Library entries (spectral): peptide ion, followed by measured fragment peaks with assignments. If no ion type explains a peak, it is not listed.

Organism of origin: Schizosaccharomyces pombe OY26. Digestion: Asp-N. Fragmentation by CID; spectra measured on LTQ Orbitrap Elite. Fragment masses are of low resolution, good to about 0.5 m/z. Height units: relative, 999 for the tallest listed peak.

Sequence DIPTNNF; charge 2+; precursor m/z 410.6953
120.08	37	imm F
166.00	55	y1
201.04	548	a2
229.04	413	b2
280.19	23	y2
427.13	41	b4
574.26	51	y5-18
575.21	169	y5-17
592.22	999	y5
593.16	52	y5 iso1
655.24	132	b6
656.23	71	b6 iso1
Assignment confidence: 98%

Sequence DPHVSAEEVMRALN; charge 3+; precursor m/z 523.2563
433.26	69	b8^2+
482.83	203	b9^2+
560.32	30	y10^2+
604.57	613	y5
626.31	79	b11^2+
661.95	516	b12^2+
703.41	61	y6
718.49	999	b13^2+
865.33	115	b8
866.33	32	b8 iso1
Assignment confidence: 99%

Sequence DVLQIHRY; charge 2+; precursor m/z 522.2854
187.06	300	a2
215.03	241	b2
328.19	125	b3
338.19	366	y2
415.32	692	y6^2+
431.97	383	b7^2+
456.29	175	b4
464.95	338	y7^2+
475.29	804	y3
476.29	201	y3 iso1
588.40	999	y4
589.39	296	y4 iso1
706.42	144	b6
716.39	496	y5
717.46	187	y5 iso1
829.53	234	y6
Assignment confidence: 99%

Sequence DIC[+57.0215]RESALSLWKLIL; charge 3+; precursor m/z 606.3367
245.27	19	y2
486.39	37	y4
493.47	26	y8^2+
507.88	37	b9-18^2+
516.94	60	b9^2+
562.83	162	b14^3+
573.58	50	b10^2+
654.41	21	y5-18
666.52	32	b11^2+
672.43	198	y5
673.42	62	y5 iso1
730.59	89	b12^2+
785.60	35	y6
787.22	912	b13^2+
832.33	28	b7
843.83	999	b14^2+
872.65	32	y7
945.46	18	b8
1014.44	47	b9-18
1032.54	38	b9
1145.58	21	b10
Assignment confidence: 99%